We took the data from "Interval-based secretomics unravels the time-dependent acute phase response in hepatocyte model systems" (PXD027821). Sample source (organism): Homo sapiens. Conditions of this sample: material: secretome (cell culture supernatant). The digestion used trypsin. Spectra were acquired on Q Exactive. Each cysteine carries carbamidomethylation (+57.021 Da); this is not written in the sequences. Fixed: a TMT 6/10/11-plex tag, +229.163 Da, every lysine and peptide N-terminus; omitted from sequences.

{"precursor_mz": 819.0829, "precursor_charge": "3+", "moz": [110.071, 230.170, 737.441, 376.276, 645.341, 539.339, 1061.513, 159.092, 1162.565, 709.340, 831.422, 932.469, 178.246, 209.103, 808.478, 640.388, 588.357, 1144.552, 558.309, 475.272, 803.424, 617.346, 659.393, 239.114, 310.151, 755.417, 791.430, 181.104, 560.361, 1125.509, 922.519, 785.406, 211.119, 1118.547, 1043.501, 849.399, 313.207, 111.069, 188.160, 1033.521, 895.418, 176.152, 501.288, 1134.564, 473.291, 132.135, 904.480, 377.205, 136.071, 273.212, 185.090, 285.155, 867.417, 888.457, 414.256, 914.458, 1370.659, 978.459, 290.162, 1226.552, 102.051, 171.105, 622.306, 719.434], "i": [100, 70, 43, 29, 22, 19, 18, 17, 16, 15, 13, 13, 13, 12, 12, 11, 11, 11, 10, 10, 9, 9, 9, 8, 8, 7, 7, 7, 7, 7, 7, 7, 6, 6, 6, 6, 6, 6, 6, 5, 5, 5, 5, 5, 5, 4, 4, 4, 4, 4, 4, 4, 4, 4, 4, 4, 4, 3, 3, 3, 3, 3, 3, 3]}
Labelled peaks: y1 +K = 376.276; y2 +Y = 539.339; y3 +T = 640.388; y4 +P = 737.441; y5 +A = 808.478; y6 +N = 922.519; b1 +M[Oxidation] = 377.205; b4 +TSG = 622.306; b5 +S = 709.340; b6 +W = 895.418; b8 +TE = 1125.509; b9 +T = 1226.552; y4-18 = 719.434; b2-64 = 414.256; b3-64 = 501.288; b4-64 = 558.309; b5-64 = 645.341; b6-64 = 831.422; b7-64 = 932.469; b7-18 = 978.459; b8-64 = 1061.513; b9-64 = 1162.565; b11-64 = 1370.659; int(HA) = 209.103; int(TH-28) = 211.119; int(TH) = 239.114; int(AVN) = 285.155; int(THA) = 310.151; immonium H = 110.071; immonium W = 159.092; cleaved tag = 230.170
Best match: M[Oxidation]TSGSWTETHAVNAPTYK (prob. 99%)
PTMs: oxidation on M1
Formula: C102[13C]8H169N25[15N]2O34S
Theoretical neutral mass: 2454.2255 Da
Intensity explained: 71%
Backbone bonds with an ion: 12 of 17
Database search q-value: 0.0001
Protein: Receptor-type tyrosine-protein phosphatase kappa (PTPRK, Q15262)
Residues: 332-349
Protein's organism: Homo sapiens
Measured neutral mass: 2454.227 Da
Stretches of unproven order: T2-G4, T7-E8, H10-V12